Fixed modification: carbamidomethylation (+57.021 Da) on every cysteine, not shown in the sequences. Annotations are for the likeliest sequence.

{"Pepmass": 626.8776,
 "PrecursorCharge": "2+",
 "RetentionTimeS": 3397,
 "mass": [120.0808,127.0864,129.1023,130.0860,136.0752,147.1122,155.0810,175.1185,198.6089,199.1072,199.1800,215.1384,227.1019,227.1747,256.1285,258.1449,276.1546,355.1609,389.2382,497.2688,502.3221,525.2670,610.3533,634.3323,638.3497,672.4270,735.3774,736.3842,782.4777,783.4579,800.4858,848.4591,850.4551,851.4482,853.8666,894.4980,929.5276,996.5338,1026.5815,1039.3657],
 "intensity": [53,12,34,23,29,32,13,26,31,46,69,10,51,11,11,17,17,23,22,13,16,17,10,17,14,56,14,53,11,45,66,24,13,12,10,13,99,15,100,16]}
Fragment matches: 1026.5815 = y9; 929.5276 = y8; 199.1800 = a2; 800.4858 = y7; 672.4270 = y6; 227.1019 = PE internal; 199.1072 = PE-CO internal; 783.4579 = y7-NH3; 129.1023 = y1-H2O; 147.1122 = y1; 130.0860 = y1-NH3; 355.1609 = PEQ internal; 389.2382 = y3; 276.1546 = y2; 258.1449 = y2-H2O; 525.2670 = PEQGL internal; 502.3221 = y4; 638.3497 = b6; 227.1747 = b2; 782.4777 = y7-H2O; 610.3533 = a6
Putative IDs:
- LLPEQGLLLEK | very high, 99%
Elemental formula: C58H101N13O17
Precursor mass error: -2.5 ppm
Share of listed intensity explained: 67%
Bond coverage: 9 of 10
Source protein: Hemicentin-1 (A0A5K4FDL1)
Protein positions: 2648-2658
Observed mass: 1251.741 Da
Order not shown by the fragments: none

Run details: The sample under study is from Schistosoma mansoni. Conditions of this sample: material: esophageal fragment of adult worm; time: adult, 45 days after mouse infection. Proteolysis was carried out with trypsin. Spectrometer: Q Exactive HF.